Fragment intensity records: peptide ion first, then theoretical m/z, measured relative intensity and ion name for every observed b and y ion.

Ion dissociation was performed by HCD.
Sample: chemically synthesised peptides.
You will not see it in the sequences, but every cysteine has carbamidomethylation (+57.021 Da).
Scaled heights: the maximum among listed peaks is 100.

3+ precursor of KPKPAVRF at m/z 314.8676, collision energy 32
226.155	18	b2
295.176	7	y5^2
322.187	4	y2
359.224	2	y6^2
407.750	1	y7^2
421.256	9	y3
492.293	17	y4
589.346	100	y5
717.441	4	y6

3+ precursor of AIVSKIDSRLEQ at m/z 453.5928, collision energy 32
147.076	22	y1
185.128	30	b2
276.119	2	y2
284.197	1	b3
407.737	2	b8^2
494.775	46	y8^2
538.291	56	y9^2
545.304	4	y4
587.825	44	y10^2
632.336	63	y5
644.367	3	y11^2
747.363	98	y6
860.447	100	y7
988.542	14	y8
1075.574	12	y9

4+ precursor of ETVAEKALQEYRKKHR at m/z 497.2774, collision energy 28
175.119	3	y1
231.098	2	b2
382.216	2	y8^3
419.911	2	y9^3
444.270	8	y6^2
486.288	20	y11^3
508.791	10	y7^2
529.302	17	y12^3
552.981	100	y13^3
572.820	21	y8^2
586.004	43	y14^3
619.687	6	y15^3
629.362	6	y9^2
664.881	11	y10^2
728.928	4	y11^2
793.450	2	y12^2

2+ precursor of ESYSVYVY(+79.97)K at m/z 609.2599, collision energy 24
147.113	2	y1
217.082	7	b2
380.145	3	b3
390.142	21	y2
419.691	1	y6^2
467.177	2	b4
489.211	24	y3
501.223	12	y7^2
544.739	2	y8^2
566.246	1	b5
652.274	100	y4
751.343	26	y5
838.375	38	y6
1001.438	15	y7
1088.470	3	y8

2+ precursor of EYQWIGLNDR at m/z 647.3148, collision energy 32
175.119	17	y1
290.146	2	y2
293.113	5	b2
344.193	1	y6^2
404.189	9	y3
421.172	17	b3
517.273	7	y4
574.294	100	y5
607.251	5	b4
687.378	47	y6
873.458	42	y7
1001.516	10	y8

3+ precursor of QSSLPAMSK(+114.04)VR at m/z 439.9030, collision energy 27
175.119	10	y1
216.098	4	b2
274.187	18	y2
302.182	8	y4^2
303.130	4	b3
367.703	10	y5^2
403.221	1	y6^2
416.214	25	b4
451.747	67	y7^2
508.289	4	y8^2
513.267	3	b5
516.325	19	y3
584.304	15	b6
603.357	100	y4
715.344	2	b7
734.398	51	y5
805.435	21	y6
902.488	9	y7

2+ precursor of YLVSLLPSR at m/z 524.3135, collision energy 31
236.648	1	y4^2
277.155	72	b2
293.190	2	y5^2
359.204	4	y3
376.223	6	b3
463.255	4	b4
472.288	68	y4
585.372	16	y5
672.404	82	y6
771.472	100	y7
884.556	9	y8

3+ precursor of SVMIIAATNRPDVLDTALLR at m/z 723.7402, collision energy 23
175.119	2	y1
187.108	17	b2
318.148	31	b3
431.232	32	b4
529.295	1	b10^2
544.316	11	b5
573.372	3	y5
615.353	7	b6
634.870	1	y11^2
688.399	4	y6
691.891	14	y12^2
742.415	28	y13^2
777.934	50	y14^2
801.483	1	y7
813.452	99	y15^2
869.994	100	y16^2
926.536	34	y17^2
992.056	36	y18^2
1112.631	4	y10

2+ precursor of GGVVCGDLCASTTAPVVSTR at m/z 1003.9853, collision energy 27
214.119	25	b3
313.187	18	b4
363.199	34	y3
462.267	15	y4
473.218	12	b5
645.266	12	b7
658.388	100	y6
729.425	35	y7
758.350	21	b8
830.473	27	y8
847.895	22	y16^2
897.430	11	y17^2
918.381	10	b9
931.521	31	y9
989.418	13	b10
1018.553	61	y10
1089.590	52	y11
1249.620	82	y12
1349.582	9	b14
1362.705	32	y13
1477.732	14	y14
1534.753	52	y15
1545.704	4	b16
1694.784	38	y16

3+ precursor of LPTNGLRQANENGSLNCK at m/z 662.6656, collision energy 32
147.113	15	y1
211.144	19	b2
307.143	26	y2
421.186	19	y3
534.270	7	y4
621.302	11	y5
678.324	22	y6
695.828	7	y12^2
780.881	19	y14^2
792.367	19	y7
837.902	52	y15^2
888.426	100	y16^2
921.409	7	y8
936.953	56	y17^2

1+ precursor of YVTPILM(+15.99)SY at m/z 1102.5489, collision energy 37
182.081	12	y1
263.139	100	b2
269.113	33	y2
364.187	48	b3
416.149	47	y3
461.239	15	b4
529.233	14	y4
574.324	6	b5
739.370	14	y6

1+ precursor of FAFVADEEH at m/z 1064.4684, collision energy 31
156.077	100	y1
219.113	35	b2
285.119	28	y2
366.181	61	b3
414.162	29	y3
465.250	15	b4
529.189	39	y4
600.226	36	y5
651.314	7	b6
699.294	10	y6
846.363	6	y7

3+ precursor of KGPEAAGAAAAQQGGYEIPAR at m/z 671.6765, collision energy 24
175.119	3	y1
246.156	2	y2
341.680	3	b8^2
343.209	85	y3
374.703	2	y6^2
377.198	13	b9^2
412.219	2	b4
412.717	43	b10^2
431.725	1	y8^2
448.235	33	b11^2
456.293	24	y4
483.256	3	b5
495.754	12	y9^2
512.265	16	b12^2
554.293	4	b6
559.783	8	y10^2
576.294	21	b13^2
585.336	28	y5
595.302	3	y11^2
604.805	23	b14^2
611.315	3	b7
630.820	2	y12^2
633.315	10	b15^2
666.339	7	y13^2
682.352	12	b8
701.857	1	y14^2
714.847	7	b16^2
748.399	15	y6
753.389	37	b9
765.887	1	y16^2
779.368	20	b17^2
805.420	31	y7
824.426	61	b10
835.910	6	b18^2
862.442	100	y8
895.463	46	b11
990.500	38	y9
1023.522	23	b12
1118.559	8	y10
1151.580	4	b13
1189.596	2	y11
1265.623	2	b15